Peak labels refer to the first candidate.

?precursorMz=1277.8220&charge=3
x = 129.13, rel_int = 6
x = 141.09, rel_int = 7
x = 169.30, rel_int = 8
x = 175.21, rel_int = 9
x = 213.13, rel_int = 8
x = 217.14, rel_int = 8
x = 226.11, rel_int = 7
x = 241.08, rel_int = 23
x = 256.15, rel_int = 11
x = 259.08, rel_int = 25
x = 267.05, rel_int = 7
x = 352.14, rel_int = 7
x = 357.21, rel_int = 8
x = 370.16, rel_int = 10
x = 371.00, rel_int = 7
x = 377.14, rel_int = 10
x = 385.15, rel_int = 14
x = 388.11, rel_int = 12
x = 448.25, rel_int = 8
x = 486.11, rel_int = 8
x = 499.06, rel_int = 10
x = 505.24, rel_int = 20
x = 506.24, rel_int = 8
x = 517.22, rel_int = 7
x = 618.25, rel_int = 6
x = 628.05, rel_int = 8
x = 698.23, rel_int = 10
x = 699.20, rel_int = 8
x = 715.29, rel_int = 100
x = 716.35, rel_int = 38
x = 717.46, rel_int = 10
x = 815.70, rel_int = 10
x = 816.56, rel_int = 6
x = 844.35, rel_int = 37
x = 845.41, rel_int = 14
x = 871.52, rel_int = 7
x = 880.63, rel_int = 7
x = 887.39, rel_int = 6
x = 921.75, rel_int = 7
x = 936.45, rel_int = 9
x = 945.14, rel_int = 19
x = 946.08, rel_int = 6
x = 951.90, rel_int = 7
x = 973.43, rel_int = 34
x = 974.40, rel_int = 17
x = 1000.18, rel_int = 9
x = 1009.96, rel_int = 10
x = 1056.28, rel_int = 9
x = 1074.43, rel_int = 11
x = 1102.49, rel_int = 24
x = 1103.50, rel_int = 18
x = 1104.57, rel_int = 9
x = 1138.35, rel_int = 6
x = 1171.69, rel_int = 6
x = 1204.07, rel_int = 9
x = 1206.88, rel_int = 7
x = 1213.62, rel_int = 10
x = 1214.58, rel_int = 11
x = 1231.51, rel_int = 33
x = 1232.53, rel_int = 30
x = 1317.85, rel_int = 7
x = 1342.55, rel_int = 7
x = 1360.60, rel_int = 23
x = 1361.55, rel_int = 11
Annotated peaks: [(175.21, "y1"), (256.15, "b3-H3PO4"), (259.08, "y2-NH3"), (267.05, "b2"), (377.14, "y3"), (385.15, "b4-H3PO4"), (448.25, "y4"), (486.11, "b5-H3PO4"), (505.24, "y5"), (506.24, "y5 iso1"), (618.25, "y6"), (698.23, "y7-NH3"), (715.29, "y7"), (716.35, "y7 iso1"), (844.35, "y8"), (845.41, "y8 iso1"), (973.43, "y9"), (974.40, "y9 iso1"), (1102.49, "y10"), (1103.50, "y10 iso1"), (1214.58, "y11-NH3"), (1231.51, "y11"), (1232.53, "y11 iso1"), (1342.55, "y12-H2O"), (1360.60, "y12"), (1361.55, "y12 iso1")]
Match: S[Phospho]VSETS[Phospho]EDKKDEESDEEEEEEEEEEPLGATTR [0.35]; else SVS[Phospho]ETS[Phospho]EDKKDEESDEEEEEEEEEEPLGATTR [0.15]; else S[Phospho]VSETSEDKKDEES[Phospho]DEEEEEEEEEEPLGATTR [0.15]; else S[Phospho]VSET[Phospho]SEDKKDEESDEEEEEEEEEEPLGATTR [0.05]
Neutral mass: 3830.444 Da

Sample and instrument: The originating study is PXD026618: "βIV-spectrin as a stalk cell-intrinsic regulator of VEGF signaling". organism=Mus musculus. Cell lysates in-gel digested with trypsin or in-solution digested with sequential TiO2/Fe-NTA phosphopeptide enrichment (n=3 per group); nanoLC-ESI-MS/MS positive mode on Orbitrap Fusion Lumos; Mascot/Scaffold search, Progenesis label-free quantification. The experiment used Orbitrap Fusion Lumos as its mass spectrometer. The fragment scans are low resolution (about ±0.5 m/z).